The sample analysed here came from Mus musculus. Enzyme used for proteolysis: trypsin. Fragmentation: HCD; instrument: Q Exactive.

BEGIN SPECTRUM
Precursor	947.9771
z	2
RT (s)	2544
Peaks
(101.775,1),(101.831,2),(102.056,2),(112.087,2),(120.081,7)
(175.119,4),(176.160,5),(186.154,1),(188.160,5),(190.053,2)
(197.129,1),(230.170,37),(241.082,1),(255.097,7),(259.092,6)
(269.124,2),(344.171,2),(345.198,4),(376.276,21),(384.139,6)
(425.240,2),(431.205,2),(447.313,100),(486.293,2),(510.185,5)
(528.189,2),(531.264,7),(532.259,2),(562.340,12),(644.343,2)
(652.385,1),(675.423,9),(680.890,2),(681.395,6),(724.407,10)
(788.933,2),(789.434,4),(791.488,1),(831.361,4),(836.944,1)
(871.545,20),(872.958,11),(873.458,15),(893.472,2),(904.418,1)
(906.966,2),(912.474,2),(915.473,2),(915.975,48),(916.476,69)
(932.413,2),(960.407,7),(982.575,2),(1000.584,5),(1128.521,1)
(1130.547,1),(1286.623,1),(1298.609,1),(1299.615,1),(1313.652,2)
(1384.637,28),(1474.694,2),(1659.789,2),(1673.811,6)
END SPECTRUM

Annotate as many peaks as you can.
376.276 is y1 +K(tmt) | 447.313 is y2 +A | 562.340 is y3 +D | 675.423 is y4 +L | 871.545 is y6 +PV | 1000.584 is y7 +E | 652.385 is y9++ +FR | 680.890 is y10++ +G | 724.407 is y11++ +S | 788.933 is y12++ +E | 190.053 is b1 +(ac)-M(ox) | 982.575 is y7-H2O | 255.097 is b2-CH4SO | 384.139 is b3-CH4SO | 831.361 is b7-CH4SO | 960.407 is b8-CH4SO | 1384.637 is b12-CH4SO | 915.975 is parent-CH4SO++ | 425.240 is int. PVLD | 102.056 is E immonium | 112.087 is R-NH3 immonium | 120.081 is F immonium | 230.170 is whole tag | 916.476 is parent-CH4SO++ 13C

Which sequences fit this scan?
(ac)-M(ox)EESGFREPVLDAK(tmt)
Est. probability: 0.99

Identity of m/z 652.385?
Assignment for m/z 652.385: y9++, i.e. the last 9 residues (FREPVLDAK), charge 2+.

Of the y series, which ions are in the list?
y1, y2, y3, y4, y6, y7, y9, y10, y11 and y12.

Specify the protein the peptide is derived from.
COMM domain-containing protein 6 (Commd6, Q3V4B5), residues 1 to 14.

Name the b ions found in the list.
b1.